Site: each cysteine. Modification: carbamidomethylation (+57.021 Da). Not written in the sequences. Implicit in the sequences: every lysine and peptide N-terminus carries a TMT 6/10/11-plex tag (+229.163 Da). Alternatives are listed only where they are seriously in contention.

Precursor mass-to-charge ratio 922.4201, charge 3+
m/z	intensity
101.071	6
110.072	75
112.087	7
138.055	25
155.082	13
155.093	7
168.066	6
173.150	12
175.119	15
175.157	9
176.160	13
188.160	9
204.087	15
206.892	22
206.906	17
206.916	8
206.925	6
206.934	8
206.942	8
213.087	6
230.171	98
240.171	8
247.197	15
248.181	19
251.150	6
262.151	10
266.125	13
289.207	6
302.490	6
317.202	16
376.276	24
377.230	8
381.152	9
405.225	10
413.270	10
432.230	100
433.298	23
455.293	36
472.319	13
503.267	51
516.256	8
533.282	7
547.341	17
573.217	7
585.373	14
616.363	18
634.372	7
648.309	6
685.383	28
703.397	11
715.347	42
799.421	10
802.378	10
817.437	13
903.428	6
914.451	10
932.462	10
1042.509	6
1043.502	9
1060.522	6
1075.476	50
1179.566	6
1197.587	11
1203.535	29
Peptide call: SDAPDSTGDQPGLHQDNS(ph)SNGK (toss-up, 50%); or SDAPDSTGDQPGLHQDNSS(ph)NGK (toss-up, 45%)
The site of the modification is ambiguous.
Protein: Transcription intermediary factor 1-alpha (TRIM24, O15164)
Residues: 780-801
Species: Homo sapiens
Measured neutral mass: 2764.238 Da
Fragment matches under the best match: 101.071 is imm. Q, 110.072 is imm. H, 155.082 is int(PG), 213.087 is int(PD), 230.171 is cleaved tag, 251.150 is int(LH), 266.125 is int(HQ), 289.207 is a1, 317.202 is b1, 376.276 is y1, 381.152 is int(HQD), 405.225 is int(PGLH), 432.230 is b2, 433.298 is y2, 503.267 is b3, 533.282 is int(PGLHQ), 547.341 is y3, 573.217 is int(PDSTGD), 616.363 is y4-H2O, 634.372 is y4, 648.309 is int(PGLHQD), 703.397 is y5-H3PO4, 715.347 is b5, 802.378 is b6, 817.437 is y6-H3PO4, 903.428 is b7, 932.462 is y7-H3PO4, 1060.522 is y8-H3PO4, 1075.476 is b9, 1197.587 is y9-H3PO4, 1203.535 is b10

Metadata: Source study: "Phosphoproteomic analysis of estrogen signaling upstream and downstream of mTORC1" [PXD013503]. organism=Homo sapiens. Sample details: strain: MCF-7; material: cells; mixed conditions: estrogen; estrogen plus rapamycin. Instrument of acquisition: Q Exactive.